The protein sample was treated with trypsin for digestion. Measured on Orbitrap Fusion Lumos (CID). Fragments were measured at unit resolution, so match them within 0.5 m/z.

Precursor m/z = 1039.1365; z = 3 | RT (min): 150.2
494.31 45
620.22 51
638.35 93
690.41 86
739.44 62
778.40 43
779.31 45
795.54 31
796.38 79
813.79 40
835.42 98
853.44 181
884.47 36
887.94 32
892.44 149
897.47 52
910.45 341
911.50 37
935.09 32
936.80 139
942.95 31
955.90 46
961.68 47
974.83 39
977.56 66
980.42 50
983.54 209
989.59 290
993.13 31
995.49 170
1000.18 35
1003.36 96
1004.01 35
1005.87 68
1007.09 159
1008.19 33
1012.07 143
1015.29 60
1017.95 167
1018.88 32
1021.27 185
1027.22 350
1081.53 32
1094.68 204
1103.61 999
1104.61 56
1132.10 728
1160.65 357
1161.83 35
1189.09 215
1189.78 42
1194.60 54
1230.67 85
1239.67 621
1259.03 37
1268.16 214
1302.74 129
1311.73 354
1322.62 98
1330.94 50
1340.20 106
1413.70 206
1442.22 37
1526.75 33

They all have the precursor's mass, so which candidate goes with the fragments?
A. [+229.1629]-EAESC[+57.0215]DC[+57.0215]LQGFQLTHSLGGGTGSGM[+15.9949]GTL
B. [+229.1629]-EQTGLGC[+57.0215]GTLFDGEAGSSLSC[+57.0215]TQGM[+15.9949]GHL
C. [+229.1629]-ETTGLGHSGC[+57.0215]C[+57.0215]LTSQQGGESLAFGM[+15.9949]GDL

A - [+229.1629]-EAESC[+57.0215]DC[+57.0215]LQGFQLTHSLGGGTGSGM[+15.9949]GTL. Number of matched b and y ions: 25 for A, 1 for B and 2 for C.

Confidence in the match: very strong
Ions assigned:
y5	494.31
y7	638.35
b10^2+	690.41
y8	739.44
y17^2+	795.54
y9	796.38
y10-H2O	835.42
y10	853.44
y11-H2O	892.44
y19^2+	897.47
y11	910.45
y11 iso1	911.50
b14^2+	935.09
y20^2+	961.68
b15^2+	1003.36
y21^2+	1017.95
b7	1081.53
b17-H2O^2+	1094.68
b17^2+	1103.61
b18^2+	1132.10
b19^2+	1160.65
b20^2+	1189.09
b8	1194.60
b21-H2O^2+	1230.67
b21^2+	1239.67
b22^2+	1268.16
b23-H2O^2+	1302.74
b23^2+	1311.73
b9	1322.62
b24^2+	1340.20
b25^2+	1413.70
b26^2+	1442.22
b11	1526.75